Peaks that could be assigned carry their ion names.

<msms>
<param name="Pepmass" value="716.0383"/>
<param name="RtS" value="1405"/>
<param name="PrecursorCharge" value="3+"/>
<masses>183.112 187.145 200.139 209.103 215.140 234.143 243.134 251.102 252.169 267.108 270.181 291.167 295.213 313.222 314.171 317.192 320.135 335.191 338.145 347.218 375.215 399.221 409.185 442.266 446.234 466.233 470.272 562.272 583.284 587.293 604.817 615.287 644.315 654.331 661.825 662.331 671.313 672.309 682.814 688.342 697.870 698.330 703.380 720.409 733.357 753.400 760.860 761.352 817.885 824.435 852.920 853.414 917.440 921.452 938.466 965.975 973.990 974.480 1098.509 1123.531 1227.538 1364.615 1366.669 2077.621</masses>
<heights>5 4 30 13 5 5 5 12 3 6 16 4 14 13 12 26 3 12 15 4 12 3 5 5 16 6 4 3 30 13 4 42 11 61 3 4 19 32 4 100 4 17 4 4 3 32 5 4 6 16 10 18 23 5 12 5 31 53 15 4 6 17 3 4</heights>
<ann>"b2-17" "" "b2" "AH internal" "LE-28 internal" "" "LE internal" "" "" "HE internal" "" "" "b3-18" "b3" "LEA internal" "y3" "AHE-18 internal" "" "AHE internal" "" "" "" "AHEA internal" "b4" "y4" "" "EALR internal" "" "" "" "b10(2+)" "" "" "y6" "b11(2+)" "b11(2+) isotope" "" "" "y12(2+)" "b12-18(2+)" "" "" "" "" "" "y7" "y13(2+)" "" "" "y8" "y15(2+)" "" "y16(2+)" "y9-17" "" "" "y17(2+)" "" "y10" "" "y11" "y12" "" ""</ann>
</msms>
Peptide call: AKLEALRHEC(+57.02)NAVAHEAAR
Estimated probability: 0.99
Mods: carbamidomethylation on C10 | Formula: C89H148N32O28S | Error: +3.2 ppm | Matched intensity: 58% | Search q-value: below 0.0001 | Species: Leishmania mexicana | Measured neutral mass: 2145.093 Da

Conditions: This sample is of Leishmania mexicana MHOM/GT/2001/U1103 origin. Conditions of this sample: strain: MHOM/GT/2001/U1103 Cas9 T7; material: flagellar skeletons (axonemes) of promastigotes; genotype: parental (Cas9 T7); extract: detergent- and salt-insoluble flagellar skeleton fraction. The proteins underwent trypsin digestion. Instrument used: Q Exactive. Fragmentation used: HCD.